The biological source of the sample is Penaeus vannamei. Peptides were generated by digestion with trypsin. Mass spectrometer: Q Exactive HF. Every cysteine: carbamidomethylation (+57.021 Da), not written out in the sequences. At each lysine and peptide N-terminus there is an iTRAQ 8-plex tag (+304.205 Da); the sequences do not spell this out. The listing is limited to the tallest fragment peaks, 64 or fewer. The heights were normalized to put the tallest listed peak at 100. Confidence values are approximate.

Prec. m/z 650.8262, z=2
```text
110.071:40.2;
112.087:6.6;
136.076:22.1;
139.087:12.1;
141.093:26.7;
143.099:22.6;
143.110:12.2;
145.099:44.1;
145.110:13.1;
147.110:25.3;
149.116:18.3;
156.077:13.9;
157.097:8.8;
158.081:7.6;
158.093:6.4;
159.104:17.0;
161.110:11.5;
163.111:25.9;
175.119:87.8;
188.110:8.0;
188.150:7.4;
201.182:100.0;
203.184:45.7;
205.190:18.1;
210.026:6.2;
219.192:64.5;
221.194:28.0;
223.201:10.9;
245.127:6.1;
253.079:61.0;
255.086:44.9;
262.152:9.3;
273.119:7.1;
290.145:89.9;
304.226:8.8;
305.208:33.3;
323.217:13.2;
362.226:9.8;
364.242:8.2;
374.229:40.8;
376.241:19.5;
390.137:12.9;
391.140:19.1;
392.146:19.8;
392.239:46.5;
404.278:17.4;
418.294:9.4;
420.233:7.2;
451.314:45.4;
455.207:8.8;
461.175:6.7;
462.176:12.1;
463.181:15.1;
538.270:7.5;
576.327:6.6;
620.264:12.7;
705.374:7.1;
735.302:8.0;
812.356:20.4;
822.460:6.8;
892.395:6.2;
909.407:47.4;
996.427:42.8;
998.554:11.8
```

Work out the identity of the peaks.
R-NH3 immonium 112.087 | Y immonium 136.076 | y1-NH3 158.093 | y1 175.119 | y2-NH3 273.119 | y2 290.145 | y7^2+ 455.207 | PPFYDD internal 735.302 | y6 812.356 | y7 909.407

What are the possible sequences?
SPPFYDDR (very high)

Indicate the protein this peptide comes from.
Acid ceramidase (C7M84_016632, A0A3R7SL38), residues 322 to 329.

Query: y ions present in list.
y1, y2, y6 and y7.